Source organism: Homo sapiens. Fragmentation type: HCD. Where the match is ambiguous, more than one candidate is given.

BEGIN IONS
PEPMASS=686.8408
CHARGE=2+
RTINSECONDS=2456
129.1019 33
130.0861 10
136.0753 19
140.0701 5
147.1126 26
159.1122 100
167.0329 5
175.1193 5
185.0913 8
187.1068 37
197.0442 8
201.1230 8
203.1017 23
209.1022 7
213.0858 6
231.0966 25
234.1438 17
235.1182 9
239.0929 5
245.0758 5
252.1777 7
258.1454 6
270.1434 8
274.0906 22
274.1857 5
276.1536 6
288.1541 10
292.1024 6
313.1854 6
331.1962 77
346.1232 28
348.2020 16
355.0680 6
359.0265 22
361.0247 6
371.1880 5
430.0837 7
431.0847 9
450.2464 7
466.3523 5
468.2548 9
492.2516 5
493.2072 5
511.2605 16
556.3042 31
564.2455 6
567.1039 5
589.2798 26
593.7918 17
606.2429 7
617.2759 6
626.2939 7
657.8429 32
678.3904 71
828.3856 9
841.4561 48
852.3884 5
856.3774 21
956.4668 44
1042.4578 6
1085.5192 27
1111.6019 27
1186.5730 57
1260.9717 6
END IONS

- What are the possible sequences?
  SVTEDYPLHPSK
P(correct): 99%

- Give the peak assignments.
  y1 +K at 147.1126, y2 +S at 234.1438, y3 +P at 331.1962, y4 +H at 468.2548, y6 +PL at 678.3904, y7 +Y at 841.4561, y9 +ED at 1085.5192, y10 +T at 1186.5730, y10^2+ at 593.7918, b2 +SV at 187.1068, b3 +T at 288.1541, y1-H2O at 129.1019, y1-NH3 at 130.0861, y3-H2O at 313.1854, y4-H2O at 450.2464, b3-H2O at 270.1434, a2 at 159.1122, internal PS at 185.0913, internal VT at 201.1230, internal TE-CO at 203.1017, internal TE-H2O at 213.0858, internal TE at 231.0966, internal HP at 235.1182, internal ED at 245.0758, internal TED at 346.1232, internal PLH at 348.2020, internal YPLH at 511.2605, imm. Y at 136.0753

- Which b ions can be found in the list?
  b2 and b3.

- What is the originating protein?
  Calsyntenin-1 (CLSTN1, O94985), residues 483 to 494.

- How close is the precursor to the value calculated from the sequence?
  Using the theoretical m/z of 686.8408, one obtains an error of 0.0 ppm.